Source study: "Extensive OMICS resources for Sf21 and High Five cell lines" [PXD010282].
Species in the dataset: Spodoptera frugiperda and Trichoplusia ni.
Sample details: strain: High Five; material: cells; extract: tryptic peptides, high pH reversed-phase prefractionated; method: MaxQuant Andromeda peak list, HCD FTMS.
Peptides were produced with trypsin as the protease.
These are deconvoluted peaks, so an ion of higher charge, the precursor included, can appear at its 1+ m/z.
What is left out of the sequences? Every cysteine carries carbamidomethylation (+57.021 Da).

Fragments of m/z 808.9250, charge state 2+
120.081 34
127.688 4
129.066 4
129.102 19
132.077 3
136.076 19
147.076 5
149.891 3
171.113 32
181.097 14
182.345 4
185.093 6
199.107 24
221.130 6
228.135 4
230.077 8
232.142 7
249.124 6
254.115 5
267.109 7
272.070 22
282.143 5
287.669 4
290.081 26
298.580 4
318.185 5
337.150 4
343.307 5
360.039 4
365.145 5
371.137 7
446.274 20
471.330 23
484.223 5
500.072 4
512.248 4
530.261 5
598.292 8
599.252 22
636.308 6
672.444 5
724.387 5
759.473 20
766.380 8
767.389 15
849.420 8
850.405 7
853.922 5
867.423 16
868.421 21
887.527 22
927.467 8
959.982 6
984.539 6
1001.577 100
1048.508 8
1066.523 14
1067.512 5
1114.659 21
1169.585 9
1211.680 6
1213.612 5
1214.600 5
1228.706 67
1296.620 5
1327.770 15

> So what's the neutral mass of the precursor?
1615.835 Da, from (m/z − 1.00728) × 2.

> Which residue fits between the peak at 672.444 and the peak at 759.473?
Observed 87.029, residue mass 87.032, matched to serine (S).

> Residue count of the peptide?
It has 14 residues.

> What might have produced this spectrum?
ECVNINQSLLTLGR
Certainty: 99%

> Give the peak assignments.
ion	m/z
y2	232.142
y4	446.274
y6	672.444
y7	759.473
y8	887.527
y9	1001.577
y10	1114.659
y11	1228.706
y12	1327.770
b2	290.081
y9-NH3	984.539
y11-NH3	1211.680
b2-H2O	272.070
b3-H2O	371.137
b5-NH3	599.252
int(LG)	171.113
int(NI)	228.135